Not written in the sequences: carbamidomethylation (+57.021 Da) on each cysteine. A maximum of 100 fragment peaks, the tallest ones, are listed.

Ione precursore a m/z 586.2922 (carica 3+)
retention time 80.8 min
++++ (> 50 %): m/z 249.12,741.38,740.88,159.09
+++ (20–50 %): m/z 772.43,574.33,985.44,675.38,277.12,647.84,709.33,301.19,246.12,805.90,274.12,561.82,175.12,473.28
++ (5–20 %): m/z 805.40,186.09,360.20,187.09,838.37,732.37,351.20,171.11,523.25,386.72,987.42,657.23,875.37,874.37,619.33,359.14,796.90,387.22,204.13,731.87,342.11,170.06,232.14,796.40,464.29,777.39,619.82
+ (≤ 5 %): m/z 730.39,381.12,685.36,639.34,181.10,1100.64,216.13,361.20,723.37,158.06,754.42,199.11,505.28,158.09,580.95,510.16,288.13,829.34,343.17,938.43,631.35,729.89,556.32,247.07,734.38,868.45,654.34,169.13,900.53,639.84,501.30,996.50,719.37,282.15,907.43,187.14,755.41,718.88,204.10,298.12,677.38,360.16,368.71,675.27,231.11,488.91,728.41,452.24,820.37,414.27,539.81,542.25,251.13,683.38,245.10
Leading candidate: FEWGDLSKPTTLQGR, carrying a sodium ion in place of a proton (+21.982 Da) at an undetermined site
Confidence: fairly confident, 90%
Peak labels: 158.09 (y1-NH3), 159.09 (immonium W), 171.11 (int(PT-CO)), 175.12 (y1), 181.10 (int(PT-H2O)), 199.11 (int(PT)), 216.13 (int(SK)), 232.14 (y2), 249.12 (a2), 277.12 (b2), 343.17 (y3-NH3), 360.20 (y3), 381.12 (int(WGD(+21.98))), 386.72 (y7++), 473.28 (y4), 510.16 (int(EWGD(+21.98))), 556.32 (y5-H2O), 574.33 (y5), 619.33 (y11++), 647.84 (y12++), 657.23 (b5), 675.38 (y6), 731.87 (y13-H2O++), 732.37 (y13-NH3++), 740.88 (y13++), 741.38 (y13++ isotope), 754.42 (y7-H2O), 755.41 (y7-NH3), 772.43 (y7), 796.40 (y14-H2O++), 796.90 (y14-H2O++ isotope), 805.40 (y14++), 805.90 (y14++ isotope), 900.53 (y8), 985.44 (b8), 1100.64 (y10)

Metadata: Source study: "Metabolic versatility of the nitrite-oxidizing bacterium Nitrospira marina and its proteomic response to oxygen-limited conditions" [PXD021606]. Biological source: Nitrospira marina Nb-295. The sample: strain: Nb-295; material: cells. Proteins were cut into peptides with trypsin. Spectra from Q Exactive.